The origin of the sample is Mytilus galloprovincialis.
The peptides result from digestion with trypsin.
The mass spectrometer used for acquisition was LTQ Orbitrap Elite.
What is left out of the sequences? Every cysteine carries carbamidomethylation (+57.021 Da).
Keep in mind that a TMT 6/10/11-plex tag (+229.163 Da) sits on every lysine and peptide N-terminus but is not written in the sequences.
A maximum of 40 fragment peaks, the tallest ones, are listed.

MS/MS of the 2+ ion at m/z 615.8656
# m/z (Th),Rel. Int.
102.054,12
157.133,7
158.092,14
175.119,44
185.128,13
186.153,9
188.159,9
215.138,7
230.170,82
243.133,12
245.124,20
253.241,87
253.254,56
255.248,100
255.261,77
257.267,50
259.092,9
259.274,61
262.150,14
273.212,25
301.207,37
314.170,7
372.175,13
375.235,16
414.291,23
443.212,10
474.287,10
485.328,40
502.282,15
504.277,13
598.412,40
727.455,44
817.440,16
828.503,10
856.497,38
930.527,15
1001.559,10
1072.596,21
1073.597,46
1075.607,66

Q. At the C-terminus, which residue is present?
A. R = arginine.

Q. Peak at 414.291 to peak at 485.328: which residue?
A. Peak-to-peak difference 71.037; matches alanine (A), residue mass 71.037.

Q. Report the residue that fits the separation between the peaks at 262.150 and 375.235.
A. Gap of 113.085 observed, consistent with residue mass 113.084 for leucine or isoleucine (L/I).

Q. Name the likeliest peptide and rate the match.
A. AIALEEISR
Certainty: very high

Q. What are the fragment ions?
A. y1+ = 175.119 | y2+ = 262.150 | y3+ = 375.235 | y4+ = 504.277 | y7+ = 817.440 | y8+ = 930.527 | b1+ = 301.207 | b2+ = 414.291 | b3+ = 485.328 | b4+ = 598.412 | b5+ = 727.455 | b6+ = 856.497 | y1-NH3+ = 158.092 | y2-NH3+ = 245.124 | a1+ = 273.212 | a6+ = 828.503 | internal ALE = 314.170 | internal LEE = 372.175 | internal ALEE = 443.212 | imm(E) = 102.054 | tag ion = 230.170

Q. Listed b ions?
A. b1, b2, b3, b4, b5 and b6.

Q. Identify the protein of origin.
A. Short-chain specific acyl-CoA dehydrogenase, mitochondrial (MGAL_10B091276, A0A8B6E2Q4), residues 97 to 105 (other genes whose proteins hold it: 2).

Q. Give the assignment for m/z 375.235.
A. At m/z 375.235 the ion is y3+, which denotes the last 3 residues (ISR), charge 1+.